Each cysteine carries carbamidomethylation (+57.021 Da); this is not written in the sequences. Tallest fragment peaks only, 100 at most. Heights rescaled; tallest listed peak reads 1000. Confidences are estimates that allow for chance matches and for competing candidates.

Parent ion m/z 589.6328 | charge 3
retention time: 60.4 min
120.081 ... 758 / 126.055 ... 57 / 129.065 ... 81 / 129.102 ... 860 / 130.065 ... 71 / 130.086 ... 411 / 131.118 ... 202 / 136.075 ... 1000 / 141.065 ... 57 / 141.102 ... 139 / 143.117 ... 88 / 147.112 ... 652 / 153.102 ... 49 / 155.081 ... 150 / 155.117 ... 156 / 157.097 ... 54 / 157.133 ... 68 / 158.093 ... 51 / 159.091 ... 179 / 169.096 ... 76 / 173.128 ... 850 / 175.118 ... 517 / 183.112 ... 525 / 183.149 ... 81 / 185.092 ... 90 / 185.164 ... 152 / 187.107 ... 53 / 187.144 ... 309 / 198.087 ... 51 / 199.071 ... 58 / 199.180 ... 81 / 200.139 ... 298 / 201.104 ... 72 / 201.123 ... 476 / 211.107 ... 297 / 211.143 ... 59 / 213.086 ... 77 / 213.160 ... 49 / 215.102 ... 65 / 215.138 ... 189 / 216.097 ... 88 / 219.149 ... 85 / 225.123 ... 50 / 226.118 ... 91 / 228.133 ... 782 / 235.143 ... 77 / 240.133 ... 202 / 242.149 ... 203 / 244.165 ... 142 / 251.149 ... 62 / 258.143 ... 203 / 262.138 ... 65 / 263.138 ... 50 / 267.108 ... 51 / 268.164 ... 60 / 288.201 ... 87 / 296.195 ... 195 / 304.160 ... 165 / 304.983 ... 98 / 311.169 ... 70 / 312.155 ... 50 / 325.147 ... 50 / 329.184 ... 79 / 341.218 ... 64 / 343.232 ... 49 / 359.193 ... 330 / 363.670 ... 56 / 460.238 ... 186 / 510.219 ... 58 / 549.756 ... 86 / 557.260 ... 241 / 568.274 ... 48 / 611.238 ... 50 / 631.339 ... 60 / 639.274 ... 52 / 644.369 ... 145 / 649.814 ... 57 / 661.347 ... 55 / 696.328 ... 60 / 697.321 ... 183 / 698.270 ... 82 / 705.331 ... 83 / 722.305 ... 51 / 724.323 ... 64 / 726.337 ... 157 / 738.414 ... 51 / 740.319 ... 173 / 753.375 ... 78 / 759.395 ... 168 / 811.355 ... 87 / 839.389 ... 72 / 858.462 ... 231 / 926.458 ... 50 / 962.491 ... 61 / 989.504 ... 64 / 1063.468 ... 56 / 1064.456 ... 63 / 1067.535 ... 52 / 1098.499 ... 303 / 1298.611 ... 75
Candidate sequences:
1. LNLQSLGDSLHETPDK 99%
Mods: none
Molecular formula: C75H123N21O28
Bond coverage: 10 of 15
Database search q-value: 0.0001
Peak identities:
  129.102 y1-H2O
  130.086 y1-NH3
  147.112 y1
  200.139 a2
  211.107 b2-NH3
  228.133 b2
  240.133 int SLG-H2O
  258.143 int SLG
  262.138 y2
  341.218 b3
  359.193 y3
  363.670 y6++
  460.238 y4
  549.756 y10++
  649.814 y12++
  705.331 y13-NH3++
  726.337 y6
  753.375 b14++
  926.458 y8
  1098.499 y10
  1298.611 y12

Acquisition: Species: Mus musculus. The sample: material: male germ cells; fraction: fraction 2. enzyme=trypsin. MS2 spectra: HCD, acquired on Q Exactive HF.